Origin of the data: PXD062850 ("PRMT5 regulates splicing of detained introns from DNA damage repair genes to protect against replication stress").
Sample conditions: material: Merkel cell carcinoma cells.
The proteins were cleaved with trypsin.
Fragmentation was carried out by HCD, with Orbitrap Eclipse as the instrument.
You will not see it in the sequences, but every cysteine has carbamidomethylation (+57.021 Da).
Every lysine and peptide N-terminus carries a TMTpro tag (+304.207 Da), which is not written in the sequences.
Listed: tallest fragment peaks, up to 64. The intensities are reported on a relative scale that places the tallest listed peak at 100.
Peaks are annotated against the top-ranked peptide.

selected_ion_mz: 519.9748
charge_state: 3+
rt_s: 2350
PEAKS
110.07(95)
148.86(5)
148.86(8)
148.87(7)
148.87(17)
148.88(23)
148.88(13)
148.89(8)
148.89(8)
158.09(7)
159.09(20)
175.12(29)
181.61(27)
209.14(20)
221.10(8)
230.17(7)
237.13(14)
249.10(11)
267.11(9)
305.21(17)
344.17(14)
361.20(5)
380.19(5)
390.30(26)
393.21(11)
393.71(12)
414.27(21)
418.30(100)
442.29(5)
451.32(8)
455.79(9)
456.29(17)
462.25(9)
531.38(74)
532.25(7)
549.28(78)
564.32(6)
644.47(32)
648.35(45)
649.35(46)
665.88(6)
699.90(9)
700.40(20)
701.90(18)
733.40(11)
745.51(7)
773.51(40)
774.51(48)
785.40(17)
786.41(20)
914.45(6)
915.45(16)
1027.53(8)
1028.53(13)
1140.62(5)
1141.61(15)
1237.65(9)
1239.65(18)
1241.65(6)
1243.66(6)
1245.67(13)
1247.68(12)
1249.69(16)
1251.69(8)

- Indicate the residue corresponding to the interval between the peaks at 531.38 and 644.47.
  They sit 113.09 apart, and that matches leucine or isoleucine (L/I) (residue mass 113.08).

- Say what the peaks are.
  y1 at 175.12, y2 at 361.20, y3 at 462.25, y4 at 549.28, y5 at 648.35, y6 at 785.40, y6^2 at 393.21, y7 at 914.45, y8 at 1027.53, y9 at 1140.62, b1 at 418.30, b2 at 531.38, b3 at 644.47, b4 at 773.51, b5^2 at 455.79, y1-NH3 at 158.09, y2-NH3 at 344.17, y4-NH3 at 532.25, a1 at 390.30, a4 at 745.51, HV-CO internal at 209.14, HV internal at 237.13, EH-H2O internal at 249.10, EH internal at 267.11, LEH internal at 380.19, immonium H at 110.07, immonium W at 159.09, whole tag at 305.21

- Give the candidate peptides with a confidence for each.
  IILEHVSTWR, near certain, 99%

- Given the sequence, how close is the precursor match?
  Theoretical m/z 519.9739; mass error +1.7 ppm.